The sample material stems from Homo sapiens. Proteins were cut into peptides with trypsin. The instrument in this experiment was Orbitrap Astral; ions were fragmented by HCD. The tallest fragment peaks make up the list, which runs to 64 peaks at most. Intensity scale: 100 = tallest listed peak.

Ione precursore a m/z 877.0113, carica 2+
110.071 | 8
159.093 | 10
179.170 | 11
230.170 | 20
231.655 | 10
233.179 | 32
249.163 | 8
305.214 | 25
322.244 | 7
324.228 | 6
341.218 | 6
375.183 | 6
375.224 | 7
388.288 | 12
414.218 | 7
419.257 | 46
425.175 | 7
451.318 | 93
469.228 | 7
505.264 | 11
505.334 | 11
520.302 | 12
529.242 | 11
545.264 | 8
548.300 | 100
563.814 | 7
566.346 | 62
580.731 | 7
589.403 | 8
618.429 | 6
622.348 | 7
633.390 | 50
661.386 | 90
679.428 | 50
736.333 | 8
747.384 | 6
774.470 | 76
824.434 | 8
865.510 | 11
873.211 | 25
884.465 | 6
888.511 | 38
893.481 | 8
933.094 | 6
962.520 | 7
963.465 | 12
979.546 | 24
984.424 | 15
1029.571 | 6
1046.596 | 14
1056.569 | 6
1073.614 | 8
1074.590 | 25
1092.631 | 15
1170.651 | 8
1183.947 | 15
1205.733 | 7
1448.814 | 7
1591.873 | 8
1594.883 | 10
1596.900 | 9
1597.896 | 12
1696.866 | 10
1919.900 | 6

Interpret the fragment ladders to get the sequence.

Precursor (2+) at m/z 877.0113: neutral mass 1752.008 Da.

y series, read from the C-terminus, beginning at water plus a proton (19.018):
y1 451.318: +432.300 = K(+304.21)
y2 566.346: +115.028 = D
y3 679.428: +113.082 = L/I
y4 865.510: +186.082 = W
y5 979.546: +114.036 = N
y6 1092.631: +113.085 = L/I
y7 1205.733: +113.102 = L/I
Last y ion to MH+: 547.28 = perhaps D + Q, or E + N, after taking off the terminal +304.21 (order unknown)

The b-ion series, read from the N-terminus, with a start of 1.007 (one proton):
b1 419.257: +418.250 = N with the terminal +304.21
b2 548.300: +129.043 = E
b3 661.386: +113.086 = L/I
b4 774.470: +113.084 = L/I
b5 888.511: +114.041 = N
b6 1074.590: +186.079 = W
Final b -> MH+ less water: 660.41 = an unassigned stretch

The sequence assigned to this spectrum is (tmtpro)-NEIINWLDK(tmtpro), and its computed mass is 1752.007 Da. Note that the steps do not separate L from I.

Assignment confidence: almost certain
Ions assigned: 548.30 = b2; 451.32 = y1; 661.39 = b3; 774.47 = b4; 566.35 = y2; 633.39 = a3; 679.43 = y3; 419.26 = b1; 888.51 = b5; 1074.59 = b6; 305.21 = tag ion; 979.55 = y5; 1092.63 = y6; 1046.60 = a6; 520.30 = a2; 529.24 = internal-NWLD; 865.51 = y4; 159.09 = immonium W; 1170.65 = b7-NH3; 1205.73 = y7; 962.52 = y5-NH3; 341.22 = internal-IIN; 1056.57 = b6-H2O